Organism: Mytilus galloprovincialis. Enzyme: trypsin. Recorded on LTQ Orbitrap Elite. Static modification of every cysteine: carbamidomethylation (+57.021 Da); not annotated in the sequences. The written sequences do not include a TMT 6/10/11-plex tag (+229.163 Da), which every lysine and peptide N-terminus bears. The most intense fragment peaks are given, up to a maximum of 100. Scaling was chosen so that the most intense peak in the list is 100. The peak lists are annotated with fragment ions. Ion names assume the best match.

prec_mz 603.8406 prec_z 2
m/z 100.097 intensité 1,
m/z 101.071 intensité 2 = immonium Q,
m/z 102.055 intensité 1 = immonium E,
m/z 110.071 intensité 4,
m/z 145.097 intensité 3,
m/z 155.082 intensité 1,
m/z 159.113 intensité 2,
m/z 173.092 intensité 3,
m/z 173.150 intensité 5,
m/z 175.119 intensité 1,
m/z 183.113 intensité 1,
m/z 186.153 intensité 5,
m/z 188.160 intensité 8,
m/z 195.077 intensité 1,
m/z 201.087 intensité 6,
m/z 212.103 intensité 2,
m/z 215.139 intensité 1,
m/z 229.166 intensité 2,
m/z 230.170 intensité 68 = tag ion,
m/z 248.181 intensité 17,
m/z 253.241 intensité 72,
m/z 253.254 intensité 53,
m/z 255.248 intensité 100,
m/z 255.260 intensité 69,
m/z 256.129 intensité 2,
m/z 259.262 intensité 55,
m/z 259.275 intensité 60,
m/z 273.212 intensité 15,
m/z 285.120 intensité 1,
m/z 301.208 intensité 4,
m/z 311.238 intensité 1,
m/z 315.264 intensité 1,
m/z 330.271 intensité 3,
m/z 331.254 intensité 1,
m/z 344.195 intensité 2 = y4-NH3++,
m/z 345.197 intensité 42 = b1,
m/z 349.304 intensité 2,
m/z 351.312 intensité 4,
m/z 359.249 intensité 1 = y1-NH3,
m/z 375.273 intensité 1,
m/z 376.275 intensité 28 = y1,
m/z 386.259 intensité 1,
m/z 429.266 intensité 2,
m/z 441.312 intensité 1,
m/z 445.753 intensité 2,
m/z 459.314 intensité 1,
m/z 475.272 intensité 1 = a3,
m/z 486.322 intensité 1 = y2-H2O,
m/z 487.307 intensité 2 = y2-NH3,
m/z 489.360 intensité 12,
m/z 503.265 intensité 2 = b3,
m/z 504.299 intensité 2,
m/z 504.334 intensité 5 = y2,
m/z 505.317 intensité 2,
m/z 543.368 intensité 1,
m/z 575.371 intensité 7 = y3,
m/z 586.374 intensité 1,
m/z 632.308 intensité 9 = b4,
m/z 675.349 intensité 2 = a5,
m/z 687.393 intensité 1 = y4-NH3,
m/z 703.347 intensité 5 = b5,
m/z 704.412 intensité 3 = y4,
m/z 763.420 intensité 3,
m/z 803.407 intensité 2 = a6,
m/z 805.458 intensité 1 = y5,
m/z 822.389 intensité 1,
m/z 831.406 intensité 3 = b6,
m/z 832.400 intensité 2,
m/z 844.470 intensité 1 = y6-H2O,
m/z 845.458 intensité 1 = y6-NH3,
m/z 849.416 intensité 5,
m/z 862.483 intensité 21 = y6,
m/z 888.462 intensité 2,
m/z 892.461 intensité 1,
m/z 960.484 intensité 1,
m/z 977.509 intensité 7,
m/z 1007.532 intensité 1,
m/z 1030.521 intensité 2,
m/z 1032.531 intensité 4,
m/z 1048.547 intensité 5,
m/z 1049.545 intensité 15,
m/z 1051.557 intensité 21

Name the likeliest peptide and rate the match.
N(+0.98)GTEAQK
Confidence: 0.99
Other contenders: -

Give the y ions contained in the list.
y1, y2, y3, y4, y5 and y6.

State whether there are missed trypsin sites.
No.

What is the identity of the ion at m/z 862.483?
The m/z 862.483 peak is y6, meaning the last 6 residues (GTEAQK), charge 1+.

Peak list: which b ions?
b1, b3, b4, b5 and b6.